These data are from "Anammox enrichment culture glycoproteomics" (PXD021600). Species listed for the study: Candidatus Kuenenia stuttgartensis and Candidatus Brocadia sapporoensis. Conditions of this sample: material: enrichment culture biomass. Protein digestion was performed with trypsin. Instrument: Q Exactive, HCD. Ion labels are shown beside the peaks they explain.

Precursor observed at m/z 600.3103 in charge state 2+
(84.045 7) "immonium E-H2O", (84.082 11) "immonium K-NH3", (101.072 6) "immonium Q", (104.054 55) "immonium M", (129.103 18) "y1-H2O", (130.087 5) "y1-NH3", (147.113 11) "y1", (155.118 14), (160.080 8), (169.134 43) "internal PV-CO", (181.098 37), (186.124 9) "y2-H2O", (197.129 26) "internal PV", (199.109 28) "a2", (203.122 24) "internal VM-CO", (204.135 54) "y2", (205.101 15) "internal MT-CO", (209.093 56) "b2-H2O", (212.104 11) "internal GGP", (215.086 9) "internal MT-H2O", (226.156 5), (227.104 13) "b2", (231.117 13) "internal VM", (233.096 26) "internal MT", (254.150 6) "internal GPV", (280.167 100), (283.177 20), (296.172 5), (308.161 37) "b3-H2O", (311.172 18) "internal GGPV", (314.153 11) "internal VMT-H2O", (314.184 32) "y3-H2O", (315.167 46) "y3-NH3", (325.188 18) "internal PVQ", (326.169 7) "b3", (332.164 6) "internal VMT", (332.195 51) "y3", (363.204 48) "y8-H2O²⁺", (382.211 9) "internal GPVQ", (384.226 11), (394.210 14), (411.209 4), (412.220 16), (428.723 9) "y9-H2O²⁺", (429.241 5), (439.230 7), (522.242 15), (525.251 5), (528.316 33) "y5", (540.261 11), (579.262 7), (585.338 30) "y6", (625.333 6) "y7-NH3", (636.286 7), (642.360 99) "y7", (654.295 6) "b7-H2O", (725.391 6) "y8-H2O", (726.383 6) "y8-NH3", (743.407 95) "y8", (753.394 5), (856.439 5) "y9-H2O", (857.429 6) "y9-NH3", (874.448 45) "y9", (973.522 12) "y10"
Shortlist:
* EPVMTGGPVQGK (99%)
PTMs: none
Calculated mass: 1198.6016 Da
Intensity explained: 79%
Cleavages seen: 9 of 11
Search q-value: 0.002
Protein's organism: Kuenenia stuttgartiensis
Order not fixed by the main ion series: E1-P2, P8-V9